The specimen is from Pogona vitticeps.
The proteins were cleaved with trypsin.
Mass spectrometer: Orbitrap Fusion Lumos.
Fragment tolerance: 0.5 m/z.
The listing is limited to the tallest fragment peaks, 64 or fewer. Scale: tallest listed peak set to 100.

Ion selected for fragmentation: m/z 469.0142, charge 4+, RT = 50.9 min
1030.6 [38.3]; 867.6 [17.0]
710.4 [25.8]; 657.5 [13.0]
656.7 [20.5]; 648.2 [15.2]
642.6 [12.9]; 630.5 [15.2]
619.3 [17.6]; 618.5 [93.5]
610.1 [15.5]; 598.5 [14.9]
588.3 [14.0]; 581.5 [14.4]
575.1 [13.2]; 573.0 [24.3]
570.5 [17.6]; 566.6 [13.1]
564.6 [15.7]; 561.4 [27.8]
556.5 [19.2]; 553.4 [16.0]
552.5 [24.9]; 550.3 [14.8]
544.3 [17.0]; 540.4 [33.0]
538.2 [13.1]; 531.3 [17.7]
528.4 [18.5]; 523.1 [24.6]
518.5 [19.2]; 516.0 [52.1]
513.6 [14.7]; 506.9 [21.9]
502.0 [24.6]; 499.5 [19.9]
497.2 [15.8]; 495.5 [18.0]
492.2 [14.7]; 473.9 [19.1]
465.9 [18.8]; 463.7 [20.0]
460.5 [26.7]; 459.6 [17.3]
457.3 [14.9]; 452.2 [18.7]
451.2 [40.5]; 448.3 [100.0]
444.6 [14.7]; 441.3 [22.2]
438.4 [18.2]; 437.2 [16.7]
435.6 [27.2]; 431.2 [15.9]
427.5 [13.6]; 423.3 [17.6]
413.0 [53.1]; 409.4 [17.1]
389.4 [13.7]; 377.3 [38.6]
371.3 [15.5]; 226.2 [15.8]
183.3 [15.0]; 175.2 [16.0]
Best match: DKKLAPITYPQGLAMAR (secure)
Modified residues: none
Elemental formula: C84H141N23O23S
Calculated monoisotopic mass: 1872.0291 Da
Protein match: Ras-related C3 botulinum toxin substrate 3 (RAC3, A0ABM5FMW3)
Protein's organism: Pogona vitticeps
Order taken from the database: D1-T8, M15-A16
Annotation: 175.2 (y1+), 226.2 (b2-H2O+), 377.3 (y3+), 431.2 (y4-NH3+), 448.3 (y4+), 457.3 (a4+), 506.9 (b9-H2O++), 516.0 (b9++), 528.4 (a5+), 544.3 (y5-NH3+ or y15+++), 561.4 (y5+), 564.6 (b10++), 618.5 (y6+), 619.3 (y6+ isotope), 867.6 (b8+), 1030.6 (b9+)